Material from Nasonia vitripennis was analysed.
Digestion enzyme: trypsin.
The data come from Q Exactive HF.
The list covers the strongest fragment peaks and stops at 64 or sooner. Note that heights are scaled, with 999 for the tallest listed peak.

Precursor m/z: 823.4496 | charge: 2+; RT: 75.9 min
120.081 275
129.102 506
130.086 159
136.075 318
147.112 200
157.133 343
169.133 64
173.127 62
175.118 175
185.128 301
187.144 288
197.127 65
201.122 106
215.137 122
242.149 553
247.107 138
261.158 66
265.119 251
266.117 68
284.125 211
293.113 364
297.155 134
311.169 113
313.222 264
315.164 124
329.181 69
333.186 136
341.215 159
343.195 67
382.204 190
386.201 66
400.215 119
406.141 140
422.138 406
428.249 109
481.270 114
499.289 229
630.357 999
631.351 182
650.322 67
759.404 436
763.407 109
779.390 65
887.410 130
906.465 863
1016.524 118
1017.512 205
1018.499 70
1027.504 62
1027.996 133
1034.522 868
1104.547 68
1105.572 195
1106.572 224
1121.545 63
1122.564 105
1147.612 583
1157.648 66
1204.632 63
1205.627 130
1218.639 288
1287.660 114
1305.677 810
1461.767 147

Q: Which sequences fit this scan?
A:
- AIGVSALQFEPSIGTR, probability 99%

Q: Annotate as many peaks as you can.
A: 120.081: Imm-F, 157.133: a2, 173.127: int SI-28, 175.118: y1, 185.128: b2, 201.122: int SI, 242.149: b3, 313.222: a4, 315.164: int GVSA, 333.186: y3, 341.215: b4, 400.215: int SALQ, 428.249: b5, 481.270: b6-18, 499.289: b6, 630.357: y6, 759.404: y7, 906.465: y8, 1034.522: y9, 1147.612: y10, 1218.639: y11, 1287.660: y12-18, 1305.677: y12, 1461.767: y14

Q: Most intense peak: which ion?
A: Peak m/z 630.357 -> y6: the last 6 residues (PSIGTR), charge 1+.

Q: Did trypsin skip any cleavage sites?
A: Zero.

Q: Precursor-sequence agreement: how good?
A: The theoretical value, m/z 823.4490, yields a relative error of +0.7 ppm.